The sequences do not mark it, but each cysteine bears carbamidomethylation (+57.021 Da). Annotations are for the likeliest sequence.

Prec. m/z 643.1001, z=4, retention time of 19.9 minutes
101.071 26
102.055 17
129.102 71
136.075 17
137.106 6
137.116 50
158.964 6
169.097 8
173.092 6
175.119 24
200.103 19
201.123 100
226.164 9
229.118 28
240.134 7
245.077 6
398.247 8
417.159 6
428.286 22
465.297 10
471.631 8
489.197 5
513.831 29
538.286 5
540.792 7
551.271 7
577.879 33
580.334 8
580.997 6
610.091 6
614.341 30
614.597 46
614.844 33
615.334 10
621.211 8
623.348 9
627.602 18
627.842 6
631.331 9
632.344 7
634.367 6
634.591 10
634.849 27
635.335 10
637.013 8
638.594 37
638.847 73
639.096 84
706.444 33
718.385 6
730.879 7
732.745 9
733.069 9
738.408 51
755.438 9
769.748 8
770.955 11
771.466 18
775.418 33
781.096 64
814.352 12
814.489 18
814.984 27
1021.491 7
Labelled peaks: [(101.071, "imm(Q)"), (102.055, "imm(E)"), (175.119, "y1"), (201.123, "a2"), (229.118, "b2"), (428.286, "y10^3"), (513.831, "y8^2"), (577.879, "y9^2"), (614.341, "y20^4"), (614.597, "y20^4 M+1"), (614.844, "y20^4 M+2"), (638.594, "p-H2O^4"), (638.847, "p-NH3^4"), (639.096, "p-NH3^4 M+1"), (706.444, "y11^2"), (738.408, "y18^3"), (781.096, "y19^3"), (814.489, "y13^2"), (814.984, "y13^2 M+1")]
ID: DLQGRDEQSEEKKKQLVRQVR
Estimated confidence: strong
Molecular formula: C106H185N37O37; Calculated mass: 2568.3732 Da; Precursor error: -0.7 ppm; Explained intensity: 59%; Bond coverage: 9 of 20; Organism: Homo sapiens

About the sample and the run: Sample species: Homo sapiens. Conditions of this sample: material: cell lysate; method: SILAC, Q Exactive; silac pair: MCF-10A vs MCF-7. Proteolysis was carried out with trypsin. Tandem mass spectra were obtained by HCD.